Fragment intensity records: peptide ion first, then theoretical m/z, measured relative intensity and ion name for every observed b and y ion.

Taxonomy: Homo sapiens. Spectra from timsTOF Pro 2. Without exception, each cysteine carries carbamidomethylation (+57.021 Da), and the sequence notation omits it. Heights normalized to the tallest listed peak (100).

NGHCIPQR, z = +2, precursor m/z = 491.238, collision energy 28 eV
303.18	25	y2
309.13	23	b3
400.23	99	y3
469.16	48	b4
513.31	30	y4
582.25	29	b5
673.35	100	y5
679.30	29	b6
810.40	16	y6
867.43	7	y7

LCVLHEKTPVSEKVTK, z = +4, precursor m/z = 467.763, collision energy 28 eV
274.12	18	b2
347.23	22	y3
373.19	27	b3
444.26	25	y8++
475.32	22	y4
494.79	30	y9++
604.37	15	y5
623.33	22	b5
623.36	21	y11++
691.40	100	y6
691.89	31	y12++
752.38	14	b6
790.47	22	y7
887.52	22	y8
988.57	17	y9
1116.66	3	y10
1245.70	10	y11

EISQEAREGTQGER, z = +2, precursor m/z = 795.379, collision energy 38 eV
361.18	100	y3
489.24	94	y4
587.27	73	b5
590.29	31	y5
647.31	97	y6
776.35	87	y7
1000.47	63	b9

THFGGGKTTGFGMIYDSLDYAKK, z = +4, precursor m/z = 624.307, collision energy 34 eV
239.11	60	b2
275.21	41	y2
346.24	24	y3
369.21	26	y6++
386.18	100	b3
393.70	44	b8++
412.73	25	y7++
443.20	35	b4
470.24	33	y8++
472.73	21	b10++
500.23	10	b5
509.31	31	y4
546.27	31	b11++
551.77	37	y9++
574.78	58	b12++
608.32	31	y10++
624.34	52	y5
640.30	76	b13++
673.84	52	y11++
685.34	16	b7
696.84	52	b14++
737.42	81	y6
786.39	20	b8
824.45	48	y7
939.48	54	y8
944.46	20	b10
1091.53	30	b11
1102.54	36	y9
1128.55	29	y21++
1148.55	14	b12
1215.63	29	y10
1279.59	31	b13
1392.67	22	b14
1403.69	5	y12

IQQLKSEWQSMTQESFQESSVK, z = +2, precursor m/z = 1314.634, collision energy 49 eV
370.21	69	b3
483.29	55	b4
611.39	56	b5
677.35	47	y6
698.42	100	b6
827.46	79	b7
911.45	64	y8

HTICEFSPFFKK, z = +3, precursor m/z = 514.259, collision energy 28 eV
239.11	82	b2
275.21	66	y2
333.70	64	y5++
352.20	63	b3
377.22	59	y6++
422.28	67	y3
512.23	100	b4
569.34	80	y4
641.27	91	b5
666.40	98	y5
702.36	41	y11++
753.43	70	y6
788.34	43	b6
875.37	42	b7
900.50	10	y7
1029.54	41	y8

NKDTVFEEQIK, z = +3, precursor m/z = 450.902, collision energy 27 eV
243.15	31	b2
260.20	26	y2
358.17	23	b3
388.26	10	y3
459.22	60	b4
517.30	54	y4
558.29	34	b5
646.34	100	y5
705.36	13	b6
793.41	62	y6
892.48	7	y7